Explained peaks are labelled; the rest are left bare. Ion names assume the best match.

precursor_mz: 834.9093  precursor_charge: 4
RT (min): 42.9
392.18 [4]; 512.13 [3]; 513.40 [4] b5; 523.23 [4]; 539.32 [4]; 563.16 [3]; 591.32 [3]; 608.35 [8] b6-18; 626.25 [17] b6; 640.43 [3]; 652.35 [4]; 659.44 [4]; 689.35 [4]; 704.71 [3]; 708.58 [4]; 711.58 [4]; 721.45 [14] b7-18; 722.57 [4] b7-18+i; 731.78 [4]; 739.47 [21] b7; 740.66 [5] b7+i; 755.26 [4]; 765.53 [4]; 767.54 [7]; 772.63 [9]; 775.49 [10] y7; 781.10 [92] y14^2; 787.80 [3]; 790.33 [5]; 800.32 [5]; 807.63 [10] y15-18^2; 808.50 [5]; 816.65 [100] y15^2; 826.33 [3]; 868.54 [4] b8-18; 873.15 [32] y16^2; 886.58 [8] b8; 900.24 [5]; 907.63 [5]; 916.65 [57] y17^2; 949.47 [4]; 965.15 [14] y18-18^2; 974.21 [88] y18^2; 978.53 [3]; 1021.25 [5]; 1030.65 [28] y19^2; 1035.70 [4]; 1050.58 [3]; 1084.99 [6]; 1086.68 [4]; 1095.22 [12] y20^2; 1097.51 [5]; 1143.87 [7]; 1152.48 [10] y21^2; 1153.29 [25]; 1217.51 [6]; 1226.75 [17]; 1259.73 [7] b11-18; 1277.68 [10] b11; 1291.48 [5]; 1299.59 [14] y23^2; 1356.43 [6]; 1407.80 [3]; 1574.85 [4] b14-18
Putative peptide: QVSPTIIFFDELDSLAPSRGQEMGNNVSER, 90%
Modified residues: none | Calculated mass: 3335.6092 Da | Precursor mass error: -0.3 ppm | Matched intensity: 73% | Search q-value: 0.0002

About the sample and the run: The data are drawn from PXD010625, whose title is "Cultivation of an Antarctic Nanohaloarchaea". Enzyme: trypsin. Instrument | Orbitrap Fusion Lumos. Expect fragment mass errors of up to 0.5 m/z.